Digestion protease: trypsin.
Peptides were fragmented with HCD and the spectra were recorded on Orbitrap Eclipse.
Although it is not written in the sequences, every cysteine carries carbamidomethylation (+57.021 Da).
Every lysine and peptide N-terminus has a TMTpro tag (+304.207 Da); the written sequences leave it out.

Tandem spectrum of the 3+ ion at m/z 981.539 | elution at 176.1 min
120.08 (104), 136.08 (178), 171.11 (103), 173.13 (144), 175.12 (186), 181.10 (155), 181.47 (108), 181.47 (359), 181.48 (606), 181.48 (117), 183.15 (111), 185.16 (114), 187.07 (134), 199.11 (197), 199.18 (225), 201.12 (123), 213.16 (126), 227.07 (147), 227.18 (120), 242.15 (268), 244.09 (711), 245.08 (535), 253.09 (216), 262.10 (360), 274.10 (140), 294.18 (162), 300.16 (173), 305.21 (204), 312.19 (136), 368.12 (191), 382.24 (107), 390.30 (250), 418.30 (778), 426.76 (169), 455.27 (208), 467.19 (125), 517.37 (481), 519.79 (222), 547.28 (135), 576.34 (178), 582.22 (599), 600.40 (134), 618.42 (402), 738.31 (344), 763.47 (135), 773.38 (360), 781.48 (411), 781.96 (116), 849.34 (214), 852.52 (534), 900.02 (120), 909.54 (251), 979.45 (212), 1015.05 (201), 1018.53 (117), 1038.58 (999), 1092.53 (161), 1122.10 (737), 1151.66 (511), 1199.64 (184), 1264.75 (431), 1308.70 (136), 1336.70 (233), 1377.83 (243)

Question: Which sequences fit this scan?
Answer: {"IVTYAGELLLQGVHDDVDIVLLQD": "very strong, 99%"}

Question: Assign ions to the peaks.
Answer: 1038.58 [b7], 418.30 [b1], 1122.10 [b18²⁺], 244.09 [y2-H2O], 245.08 [y2-NH3], 852.52 [b5], 1151.66 [b8], 517.37 [b2], 1264.75 [b9], 781.48 [b4], 618.42 [b3], 262.10 [y2], 242.15 [LQ internal], 909.54 [b6], 390.30 [a1], 1377.83 [b10], 199.18 [LL-CO internal], 253.09 [HD internal], 305.21 [whole tag], 1015.05 [b16²⁺], 368.12 [HDD internal], 136.08 [imm. Y], 300.16 [GEL internal], 173.13 [VT-CO internal], 763.47 [b4-H2O], 600.40 [b3-H2O], 187.07 [GE internal], 213.16 [IV internal], 467.19 [VHDD internal], 201.12 [VT internal], 227.18 [LL internal], 900.02 [b14²⁺], 185.16 [IV-CO internal]